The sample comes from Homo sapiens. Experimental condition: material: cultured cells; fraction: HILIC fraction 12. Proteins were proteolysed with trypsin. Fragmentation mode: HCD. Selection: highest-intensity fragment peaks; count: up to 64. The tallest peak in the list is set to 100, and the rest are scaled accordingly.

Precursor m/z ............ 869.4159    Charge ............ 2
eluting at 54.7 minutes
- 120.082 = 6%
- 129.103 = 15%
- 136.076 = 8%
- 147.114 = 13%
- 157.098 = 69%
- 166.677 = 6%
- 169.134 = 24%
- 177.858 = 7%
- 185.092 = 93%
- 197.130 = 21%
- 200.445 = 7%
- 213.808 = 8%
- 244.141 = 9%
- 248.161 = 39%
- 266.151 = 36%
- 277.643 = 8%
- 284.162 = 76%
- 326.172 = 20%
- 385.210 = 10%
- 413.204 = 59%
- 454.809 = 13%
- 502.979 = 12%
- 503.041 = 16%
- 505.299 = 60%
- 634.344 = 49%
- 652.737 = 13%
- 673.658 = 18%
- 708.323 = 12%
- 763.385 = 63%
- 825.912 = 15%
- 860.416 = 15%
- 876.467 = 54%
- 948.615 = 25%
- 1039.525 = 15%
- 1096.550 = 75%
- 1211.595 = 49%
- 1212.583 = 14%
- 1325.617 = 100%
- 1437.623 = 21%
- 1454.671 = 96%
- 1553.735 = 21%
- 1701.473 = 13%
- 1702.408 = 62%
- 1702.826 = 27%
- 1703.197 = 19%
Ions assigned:
  129.103 y1-H2O+
  136.076 Y immonium
  147.114 y1+
  157.098 a2+
  169.134 internal-PV-CO
  185.092 b2+
  197.130 internal-PV
  248.161 y2+
  266.151 b3-H2O+
  284.162 b3+
  326.172 internal-PVE
  385.210 a4+
  413.204 b4+
  505.299 y5+
  634.344 y6+
  763.385 y7+
  860.416 prec-H2O++
  876.467 y8+
  1039.525 y9+
  1096.550 y10+
  1211.595 y11+
  1325.617 y12+
  1437.623 y13-NH3+
  1454.671 y13+
  1553.735 y14+
Putative peptide: SPVENDGYIEEGSITK
Match probability: 99%
Modified residues: none
Precursor error: +3.9 ppm
Share of listed intensity explained: 78%
Observed mass: 1736.817 Da
Order not fixed by the main ion series: S1-P2, G12-I14